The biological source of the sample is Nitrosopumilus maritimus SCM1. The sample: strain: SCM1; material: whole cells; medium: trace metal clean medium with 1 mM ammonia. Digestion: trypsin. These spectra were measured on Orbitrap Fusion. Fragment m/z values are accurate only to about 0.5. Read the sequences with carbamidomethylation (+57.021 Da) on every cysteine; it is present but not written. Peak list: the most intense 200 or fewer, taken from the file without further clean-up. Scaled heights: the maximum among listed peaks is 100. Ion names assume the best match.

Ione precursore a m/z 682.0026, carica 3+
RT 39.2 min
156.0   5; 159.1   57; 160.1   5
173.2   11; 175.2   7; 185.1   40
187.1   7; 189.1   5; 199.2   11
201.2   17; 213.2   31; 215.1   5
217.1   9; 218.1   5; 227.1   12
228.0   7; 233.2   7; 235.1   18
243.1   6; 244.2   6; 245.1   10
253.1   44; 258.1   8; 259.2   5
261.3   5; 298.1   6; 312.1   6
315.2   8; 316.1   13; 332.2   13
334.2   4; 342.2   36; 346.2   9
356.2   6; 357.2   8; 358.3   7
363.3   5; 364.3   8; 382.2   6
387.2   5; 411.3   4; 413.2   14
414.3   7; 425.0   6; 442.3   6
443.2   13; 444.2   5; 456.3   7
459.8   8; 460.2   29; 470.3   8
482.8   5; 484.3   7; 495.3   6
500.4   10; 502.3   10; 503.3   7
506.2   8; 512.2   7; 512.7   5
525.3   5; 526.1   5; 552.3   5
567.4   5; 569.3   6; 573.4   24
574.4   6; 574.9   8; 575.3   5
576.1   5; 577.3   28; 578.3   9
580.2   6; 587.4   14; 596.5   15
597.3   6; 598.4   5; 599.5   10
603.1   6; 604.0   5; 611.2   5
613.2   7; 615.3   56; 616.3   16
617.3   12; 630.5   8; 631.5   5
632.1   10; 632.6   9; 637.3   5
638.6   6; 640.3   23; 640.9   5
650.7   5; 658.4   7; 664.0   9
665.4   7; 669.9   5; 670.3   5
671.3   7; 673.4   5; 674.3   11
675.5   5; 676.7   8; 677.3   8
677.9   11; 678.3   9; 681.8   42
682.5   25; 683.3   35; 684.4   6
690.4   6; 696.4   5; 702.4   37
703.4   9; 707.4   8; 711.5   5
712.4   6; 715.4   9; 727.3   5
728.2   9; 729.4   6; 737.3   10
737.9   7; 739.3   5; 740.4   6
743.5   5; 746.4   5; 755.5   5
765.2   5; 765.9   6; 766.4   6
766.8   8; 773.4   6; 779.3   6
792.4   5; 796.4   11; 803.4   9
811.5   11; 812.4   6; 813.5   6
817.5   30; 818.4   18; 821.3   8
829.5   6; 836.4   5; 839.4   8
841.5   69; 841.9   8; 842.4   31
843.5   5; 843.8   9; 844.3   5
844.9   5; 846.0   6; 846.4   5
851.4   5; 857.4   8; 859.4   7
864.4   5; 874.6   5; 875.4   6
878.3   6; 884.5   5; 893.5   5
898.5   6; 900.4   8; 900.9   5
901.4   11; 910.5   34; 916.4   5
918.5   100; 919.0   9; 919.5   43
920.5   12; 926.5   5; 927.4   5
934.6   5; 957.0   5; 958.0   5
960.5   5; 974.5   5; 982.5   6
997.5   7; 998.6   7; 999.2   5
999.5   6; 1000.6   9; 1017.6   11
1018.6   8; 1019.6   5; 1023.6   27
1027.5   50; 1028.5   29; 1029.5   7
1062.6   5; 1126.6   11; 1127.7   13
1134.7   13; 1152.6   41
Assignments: 332.2: y3 +NAK, 460.2: y4 +Q, 573.4: y5 +I, 702.4: y6 +E, 817.5: y7 +D, 918.5: y8 +T, 1017.6: y9 +V, 715.4: y12^2 +PEW, 258.1: b2 +KE, 502.3: b4 +DE, 615.3: b5 +I, 712.4: b6 +P, 841.5: b7 +E, 1027.5: b8 +W, 1126.6: b9 +V, 201.2: y2-17, 315.2: y3-17, 443.2: y4-17, 159.1: immonium W, 444.2: y4-17 M+1, 574.4: y5 M+1, 616.3: b5 M+1, 703.4: y6 M+1, 818.4: y7 M+1, 1018.6: y9 M+1, 1028.5: b8 M+1
Candidates:
  KEDEIPEWVTDEIQNAK (99%)
PTMs: none; Chemical formula: C89H138N22O33; Precursor error: +3.1 ppm; Intensity explained: 29%; Bonds covered: 12 of 16; Measured neutral mass: 2042.986 Da